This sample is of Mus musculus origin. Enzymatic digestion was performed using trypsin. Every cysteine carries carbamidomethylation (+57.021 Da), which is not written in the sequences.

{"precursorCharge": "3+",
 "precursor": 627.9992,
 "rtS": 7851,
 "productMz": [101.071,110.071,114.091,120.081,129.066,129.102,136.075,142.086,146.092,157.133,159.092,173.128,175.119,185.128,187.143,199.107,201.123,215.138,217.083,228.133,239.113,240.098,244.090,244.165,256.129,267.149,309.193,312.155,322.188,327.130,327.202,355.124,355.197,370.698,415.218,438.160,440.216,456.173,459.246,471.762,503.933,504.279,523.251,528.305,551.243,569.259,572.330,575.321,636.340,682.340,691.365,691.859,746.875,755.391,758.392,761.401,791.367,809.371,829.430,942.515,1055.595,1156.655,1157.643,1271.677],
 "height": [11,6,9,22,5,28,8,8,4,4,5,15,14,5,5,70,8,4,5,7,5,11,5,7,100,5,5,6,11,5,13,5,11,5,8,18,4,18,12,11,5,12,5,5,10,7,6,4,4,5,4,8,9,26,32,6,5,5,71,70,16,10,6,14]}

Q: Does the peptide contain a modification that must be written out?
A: Yes (formylation on the N-terminus).

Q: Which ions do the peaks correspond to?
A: 175.119 = y1 +R, 322.188 = y2 +F, 459.246 = y3 +H, 572.330 = y4 +L, 758.392 = y6 +EG, 829.430 = y7 +A, 415.218 = y7^2, 942.515 = y8 +L, 471.762 = y8^2, 1055.595 = y9 +I, 528.305 = y9^2, 1156.655 = y10 +T, 1271.677 = y11 +D, 636.340 = y11^2, 142.086 = b1 +(fo)-I, 199.107 = b2 +G, 256.129 = b3 +G, 355.197 = b4 +V, 370.698 = y6-H2O^2, 691.365 = y12-H2O^2, 691.859 = y12-NH3^2, 755.391 = y13-H2O^2, 809.371 = b8-H2O, 114.091 = a1, 228.133 = a3, 327.202 = a4, 157.133 = int(LA-CO), 185.128 = int(LA), 187.143 = int(TI-CO), 215.138 = int(TI), 217.083 = int(DT), 244.090 = int(QD), 101.071 = imm. Q, 110.071 = imm. H, 120.081 = imm. F

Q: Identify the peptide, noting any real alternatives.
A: (fo)-IGGVQQDTILAEGLHFR
Match confidence: 85%

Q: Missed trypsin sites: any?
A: Missed sites: 0.